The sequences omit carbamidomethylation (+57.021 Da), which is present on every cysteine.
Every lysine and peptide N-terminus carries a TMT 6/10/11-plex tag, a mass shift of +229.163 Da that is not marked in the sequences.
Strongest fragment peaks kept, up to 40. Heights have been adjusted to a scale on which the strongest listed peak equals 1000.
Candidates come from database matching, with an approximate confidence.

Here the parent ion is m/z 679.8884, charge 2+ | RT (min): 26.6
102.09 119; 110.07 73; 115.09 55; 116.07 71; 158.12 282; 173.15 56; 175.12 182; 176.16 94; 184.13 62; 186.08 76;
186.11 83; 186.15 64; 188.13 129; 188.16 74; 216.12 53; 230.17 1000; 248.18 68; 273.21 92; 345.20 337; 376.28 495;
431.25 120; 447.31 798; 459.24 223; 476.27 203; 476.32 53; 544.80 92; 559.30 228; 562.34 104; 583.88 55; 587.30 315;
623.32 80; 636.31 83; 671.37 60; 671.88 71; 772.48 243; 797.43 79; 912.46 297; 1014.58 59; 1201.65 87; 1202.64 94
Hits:
- DNQPLDAK [near certain]
PTMs: only the fixed ones | Molecular formula: C53[13C]8H101N13[15N]2O19 | Explained intensity: 65% | Cleavages seen: 6 of 7 | Measured neutral mass: 1357.762 Da | Order taken from the database: P4-L5
Ion assignments: 230.17 [whole tag]; 345.20 [b1+]; 376.28 [y1+]; 431.25 [a2+]; 447.31 [y2+]; 459.24 [b2+]; 559.30 [a3+]; 562.34 [y3+]; 587.30 [b3+]; 671.37 [p-NH3++]; 671.88 [p-NH3++ isotope]; 772.48 [y5+]; 797.43 [b5+]; 912.46 [b6+]; 1014.58 [y7+]

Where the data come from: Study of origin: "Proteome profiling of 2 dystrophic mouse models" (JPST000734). The biological source of the sample is Mus musculus. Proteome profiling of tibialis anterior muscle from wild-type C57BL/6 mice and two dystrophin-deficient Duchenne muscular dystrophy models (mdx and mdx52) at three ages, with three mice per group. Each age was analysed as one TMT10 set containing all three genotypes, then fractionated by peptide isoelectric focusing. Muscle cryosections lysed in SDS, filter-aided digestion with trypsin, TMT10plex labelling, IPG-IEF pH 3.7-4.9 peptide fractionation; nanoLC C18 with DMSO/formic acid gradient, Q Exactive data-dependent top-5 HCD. The sample: strain: C57BL/6 background; material: tibialis anterior muscle; health: mixed: healthy and Duchenne muscular dystrophy models; time: 80 weeks of age; multiplexed genotypes: wild type, mdx, mdx52 (3 mice each); fraction: IEF fraction 25. For digestion, trypsin was used. Instrument and fragmentation method: Q Exactive, HCD.